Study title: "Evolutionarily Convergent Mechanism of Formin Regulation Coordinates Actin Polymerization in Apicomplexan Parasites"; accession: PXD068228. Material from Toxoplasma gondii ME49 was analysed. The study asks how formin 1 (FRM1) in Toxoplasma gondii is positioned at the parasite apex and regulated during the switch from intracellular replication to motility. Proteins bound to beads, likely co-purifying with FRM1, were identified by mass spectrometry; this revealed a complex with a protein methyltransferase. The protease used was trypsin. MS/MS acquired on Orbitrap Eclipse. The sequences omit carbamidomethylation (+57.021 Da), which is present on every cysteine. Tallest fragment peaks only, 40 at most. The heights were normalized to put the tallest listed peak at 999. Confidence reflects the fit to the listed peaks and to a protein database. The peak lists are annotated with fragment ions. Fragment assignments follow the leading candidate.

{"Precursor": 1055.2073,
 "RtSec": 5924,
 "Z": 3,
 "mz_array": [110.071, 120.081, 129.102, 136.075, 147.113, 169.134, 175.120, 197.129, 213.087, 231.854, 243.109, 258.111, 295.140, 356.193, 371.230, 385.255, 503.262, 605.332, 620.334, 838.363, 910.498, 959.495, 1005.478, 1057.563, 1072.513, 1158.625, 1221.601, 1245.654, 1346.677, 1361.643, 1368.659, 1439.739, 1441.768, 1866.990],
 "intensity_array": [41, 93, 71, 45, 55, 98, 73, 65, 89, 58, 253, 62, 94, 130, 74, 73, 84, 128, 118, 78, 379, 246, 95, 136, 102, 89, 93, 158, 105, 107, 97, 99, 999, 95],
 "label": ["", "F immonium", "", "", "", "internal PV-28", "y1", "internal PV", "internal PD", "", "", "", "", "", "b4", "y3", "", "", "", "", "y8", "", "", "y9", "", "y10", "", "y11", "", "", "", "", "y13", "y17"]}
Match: ASVLAPSASPDAETPQSLPVSTFPVAEEIPR
Match confidence: probable, 90%
Molecular formula: C140H223N35O48
Error: -2.7 ppm
Matched intensity: 53%
Source protein: Uncharacterized protein (TGME49_211150, S8F9B7)
Protein positions: 1620-1650
Residues the ladder does not order: A1-L4, A5-T14, P15-L18, P19-V20, P24-E28, I29-P30